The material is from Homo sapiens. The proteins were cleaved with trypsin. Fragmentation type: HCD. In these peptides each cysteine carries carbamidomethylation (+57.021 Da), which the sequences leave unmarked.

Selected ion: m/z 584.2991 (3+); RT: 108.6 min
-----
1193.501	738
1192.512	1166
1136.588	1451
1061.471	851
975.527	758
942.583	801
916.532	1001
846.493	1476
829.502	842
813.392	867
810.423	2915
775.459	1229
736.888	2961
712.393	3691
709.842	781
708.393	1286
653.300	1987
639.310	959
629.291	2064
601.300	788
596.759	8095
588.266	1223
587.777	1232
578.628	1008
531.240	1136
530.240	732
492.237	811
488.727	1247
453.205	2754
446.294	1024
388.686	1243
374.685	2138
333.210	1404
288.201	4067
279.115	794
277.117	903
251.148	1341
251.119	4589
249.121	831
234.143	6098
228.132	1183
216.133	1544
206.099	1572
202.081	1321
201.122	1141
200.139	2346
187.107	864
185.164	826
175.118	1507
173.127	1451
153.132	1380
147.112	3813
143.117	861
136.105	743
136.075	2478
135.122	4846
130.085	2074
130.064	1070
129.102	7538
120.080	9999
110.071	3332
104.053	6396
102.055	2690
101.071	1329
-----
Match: MFGRHFEATDILVSK (99%)
PTMs: none
Monoisotopic mass: 1749.8872 Da
Mass error: -6.7 ppm
Bonds covered: 12 of 14
Protein: Eukaryotic translation initiation factor 5B (EIF5B, O60841)
Residues: 1171-1185
Organism: Homo sapiens
Order taken from the database: G3-R4, T9-D10
Marked peaks:
120.080  imm(F)
596.759  b10^2
129.102  y1-H2O
104.053  imm(M)
234.143  y2
251.119  a2
147.112  y1
110.071  imm(H)
736.888  y13^2
810.423  y14^2
453.205  b7^2
102.055  imm(E)
130.085  y1-NH3
629.291  b5
653.300  b11^2
216.133  y2-H2O
846.493  y8
333.210  y3
488.727  b8^2
388.686  b6^2
775.459  y7
1192.512  b10
446.294  y4
578.628  precursor-NH3^3
277.117  int(FE)
187.107  int(VS)
249.121  int(FE-CO)
492.237  b4
279.115  b2
601.300  a5
709.842  b12^2
975.527  y9
530.240  b9-H2O^2